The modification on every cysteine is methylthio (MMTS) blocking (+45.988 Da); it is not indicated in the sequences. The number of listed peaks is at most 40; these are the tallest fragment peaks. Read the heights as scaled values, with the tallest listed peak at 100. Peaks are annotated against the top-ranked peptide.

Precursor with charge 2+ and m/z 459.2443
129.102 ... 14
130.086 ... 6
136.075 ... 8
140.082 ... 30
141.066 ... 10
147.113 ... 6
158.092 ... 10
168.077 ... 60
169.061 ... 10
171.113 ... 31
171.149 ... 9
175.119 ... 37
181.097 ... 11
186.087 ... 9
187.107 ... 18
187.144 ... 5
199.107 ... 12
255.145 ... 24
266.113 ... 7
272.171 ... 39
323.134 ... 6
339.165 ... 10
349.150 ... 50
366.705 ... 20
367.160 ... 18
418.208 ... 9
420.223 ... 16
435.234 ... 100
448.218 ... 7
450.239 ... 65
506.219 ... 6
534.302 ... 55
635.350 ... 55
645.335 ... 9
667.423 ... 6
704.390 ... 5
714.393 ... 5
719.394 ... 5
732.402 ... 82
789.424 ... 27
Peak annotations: 136.075 (immonium Y) | 158.092 (a2) | 168.077 (b2-H2O) | 169.061 (b2-NH3) | 171.113 (internal-PT-CO) | 175.119 (y1) | 181.097 (internal-PT-H2O) | 186.087 (b2) | 199.107 (internal-PT) | 255.145 (a3) | 266.113 (b3-NH3) | 272.171 (y2) | 366.705 (y6++) | 367.160 (b4-NH3) | 418.208 (y3-NH3) | 435.234 (y3) | 450.239 (prec-H2O++) | 534.302 (y4) | 635.350 (y5) | 714.393 (y6-H2O) | 732.402 (y6) | 789.424 (y7)
Call: QGPTVYPR 99%
Molecular formula: C41H64N12O12 | Theoretical neutral mass: 916.4767 Da | Precursor mass error: -2.9 ppm | Taxon: Marchantia polymorpha

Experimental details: Source species: Marchantia polymorpha. Protein digestion was performed with trypsin. Acquired on Orbitrap Exploris 480 with HCD.